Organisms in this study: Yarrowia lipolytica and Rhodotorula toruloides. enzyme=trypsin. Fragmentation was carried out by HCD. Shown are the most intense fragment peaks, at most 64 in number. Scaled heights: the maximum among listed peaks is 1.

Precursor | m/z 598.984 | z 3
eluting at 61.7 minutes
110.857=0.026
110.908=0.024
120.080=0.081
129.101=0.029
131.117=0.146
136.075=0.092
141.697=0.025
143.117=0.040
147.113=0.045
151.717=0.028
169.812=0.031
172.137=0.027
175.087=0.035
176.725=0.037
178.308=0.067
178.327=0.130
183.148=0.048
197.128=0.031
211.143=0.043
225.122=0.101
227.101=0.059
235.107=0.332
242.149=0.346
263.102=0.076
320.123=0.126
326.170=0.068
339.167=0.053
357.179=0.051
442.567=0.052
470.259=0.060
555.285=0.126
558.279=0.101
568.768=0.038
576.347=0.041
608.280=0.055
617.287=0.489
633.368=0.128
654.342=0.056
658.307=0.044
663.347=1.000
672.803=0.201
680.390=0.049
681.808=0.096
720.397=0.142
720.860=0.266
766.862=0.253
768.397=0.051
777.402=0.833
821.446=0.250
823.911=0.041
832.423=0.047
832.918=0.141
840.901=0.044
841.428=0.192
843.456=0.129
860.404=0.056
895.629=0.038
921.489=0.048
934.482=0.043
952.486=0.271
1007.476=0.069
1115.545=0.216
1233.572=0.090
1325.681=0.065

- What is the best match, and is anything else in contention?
  IQLDPLYMTSGTATRK
Assignment confidence: 0.99
Alternatives: nothing close

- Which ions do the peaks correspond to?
  m/z 147.113: y1 +K
m/z 576.347: y5
m/z 633.368: y6 +G
m/z 720.397: y7 +S
m/z 821.446: y8 +T
m/z 952.486: y9 +M
m/z 1115.545: y10 +Y
m/z 558.279: y10++
m/z 1325.681: y12 +PL
m/z 663.347: y12++
m/z 720.860: y13++ +D
m/z 777.402: y14++ +L
m/z 841.428: y15++ +Q
m/z 242.149: b2 +IQ
m/z 470.259: b4 +LD
m/z 680.390: b6 +PL
m/z 843.456: b7 +Y
m/z 129.101: y1-H2O
m/z 934.482: y9-H2O
m/z 654.342: y12-H2O++
m/z 768.397: y14-H2O++
m/z 832.423: y15-H2O++
m/z 832.918: y15-NH3++
m/z 225.122: b2-NH3
m/z 183.148: internal-PL-CO
m/z 211.143: internal-PL
m/z 326.170: internal-LDP
m/z 136.075: imm Y